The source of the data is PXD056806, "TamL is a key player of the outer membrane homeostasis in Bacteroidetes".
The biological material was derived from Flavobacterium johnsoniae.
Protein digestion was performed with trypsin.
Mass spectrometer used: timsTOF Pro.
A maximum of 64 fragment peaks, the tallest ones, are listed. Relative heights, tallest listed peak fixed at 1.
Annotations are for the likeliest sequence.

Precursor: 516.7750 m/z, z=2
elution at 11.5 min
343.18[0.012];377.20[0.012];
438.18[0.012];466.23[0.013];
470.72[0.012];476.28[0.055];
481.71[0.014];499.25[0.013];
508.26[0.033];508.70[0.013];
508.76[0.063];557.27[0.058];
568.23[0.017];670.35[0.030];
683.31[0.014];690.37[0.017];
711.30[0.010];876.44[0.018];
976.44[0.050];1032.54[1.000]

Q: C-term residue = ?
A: Arginine, symbol R.

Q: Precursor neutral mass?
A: With 1.00728 as the proton mass, (m/z − 1.00728) × 2 = 1031.535 Da.

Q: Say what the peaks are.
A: b3 at 343.18 | b7-H2O²⁺ at 377.20 | y4 at 476.28 | p-NH3²⁺ at 508.26 | b5 at 557.27 | b6 at 670.35 | y6 at 690.37 | y8 at 876.44 | p at 1032.54

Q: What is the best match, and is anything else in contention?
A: RGEVDITSR (prob. 99%)

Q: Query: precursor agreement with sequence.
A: With a calculated m/z of 516.7753, the error comes to -0.5 ppm.

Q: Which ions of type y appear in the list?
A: y4, y6 and y8.

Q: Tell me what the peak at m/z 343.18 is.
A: The peak at m/z 343.18 is b3: the first 3 residues (RGE), charge 1+.

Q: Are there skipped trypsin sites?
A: n = 1; after R1.